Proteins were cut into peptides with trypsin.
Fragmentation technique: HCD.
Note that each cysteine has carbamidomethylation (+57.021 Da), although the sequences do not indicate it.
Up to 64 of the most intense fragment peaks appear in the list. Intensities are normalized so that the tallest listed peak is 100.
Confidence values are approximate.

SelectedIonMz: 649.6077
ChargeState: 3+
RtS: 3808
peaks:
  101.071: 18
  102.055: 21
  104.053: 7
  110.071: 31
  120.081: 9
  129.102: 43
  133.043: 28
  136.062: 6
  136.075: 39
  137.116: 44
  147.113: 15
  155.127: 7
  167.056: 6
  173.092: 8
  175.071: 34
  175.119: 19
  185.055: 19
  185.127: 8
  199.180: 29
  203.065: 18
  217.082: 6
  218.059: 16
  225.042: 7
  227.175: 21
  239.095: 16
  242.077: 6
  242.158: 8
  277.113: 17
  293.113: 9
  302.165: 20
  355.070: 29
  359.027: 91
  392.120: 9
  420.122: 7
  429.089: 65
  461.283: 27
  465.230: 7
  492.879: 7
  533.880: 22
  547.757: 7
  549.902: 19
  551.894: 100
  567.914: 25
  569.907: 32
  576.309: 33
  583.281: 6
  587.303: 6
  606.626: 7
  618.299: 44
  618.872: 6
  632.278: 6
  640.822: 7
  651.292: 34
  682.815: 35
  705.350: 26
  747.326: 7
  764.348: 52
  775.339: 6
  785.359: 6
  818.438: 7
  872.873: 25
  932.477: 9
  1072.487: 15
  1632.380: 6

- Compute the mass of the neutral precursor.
  The expression (m/z − 1.00728) × 3 evaluates to 1945.801 Da.

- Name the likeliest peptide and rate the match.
  DSGCYESSENLEN[+0.9840]GKTR, probability 99%

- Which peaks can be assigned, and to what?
  175.12 y1, 461.28 y4, 576.31 y5, 705.35 y6, 818.44 y7, 932.48 y8, 618.30 y11++, 682.82 y12++, 764.35 y13++, 872.87 y15++, 203.07 b2, 420.12 b4, 185.06 b2-H2O, 242.08 b3-H2O, 175.07 a2, 392.12 a4, 102.06 immonium E, 133.04 immonium C(cam), 136.08 immonium Y

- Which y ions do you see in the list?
  y1, y4, y5, y6, y7, y8, y11, y12, y13 and y15.

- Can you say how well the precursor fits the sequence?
  Computed m/z 649.6059, giving +2.7 ppm error.

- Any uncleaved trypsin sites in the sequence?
  1 left uncut: after K15.